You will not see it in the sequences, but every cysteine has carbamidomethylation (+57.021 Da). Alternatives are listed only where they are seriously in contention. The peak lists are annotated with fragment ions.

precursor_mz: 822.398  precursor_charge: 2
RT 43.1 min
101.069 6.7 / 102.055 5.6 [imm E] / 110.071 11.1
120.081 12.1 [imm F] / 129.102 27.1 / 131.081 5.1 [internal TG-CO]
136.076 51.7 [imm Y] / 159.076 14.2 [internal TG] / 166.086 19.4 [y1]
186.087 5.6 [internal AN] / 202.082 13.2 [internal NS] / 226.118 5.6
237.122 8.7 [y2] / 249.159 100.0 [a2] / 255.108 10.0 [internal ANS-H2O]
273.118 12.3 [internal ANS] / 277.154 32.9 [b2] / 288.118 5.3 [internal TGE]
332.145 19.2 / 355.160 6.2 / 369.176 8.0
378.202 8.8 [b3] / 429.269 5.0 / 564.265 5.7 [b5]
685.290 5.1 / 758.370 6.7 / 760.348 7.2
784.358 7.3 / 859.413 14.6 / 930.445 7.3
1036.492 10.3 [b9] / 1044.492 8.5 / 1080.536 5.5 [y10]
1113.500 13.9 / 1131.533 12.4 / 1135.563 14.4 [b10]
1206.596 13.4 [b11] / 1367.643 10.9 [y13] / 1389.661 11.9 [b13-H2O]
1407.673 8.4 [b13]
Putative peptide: YITGESKEQVANSAF
P(correct): 0.99
Theoretical neutral mass: 1642.7839 Da
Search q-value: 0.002
Source protein: Heat shock protein HSP 90-beta (Hsp90ab1, P11499)
Taxon: Mus musculus
Neutral mass: 1642.781 Da
Residues the ladder does not order: Y1-I2, G4-E5, S6-Q9, N12-S13

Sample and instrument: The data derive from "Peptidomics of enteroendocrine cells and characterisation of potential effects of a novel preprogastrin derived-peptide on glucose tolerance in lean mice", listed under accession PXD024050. In terms of species, the sample is from Mus musculus. There was no protease digestion in this experiment. Run on Q Exactive.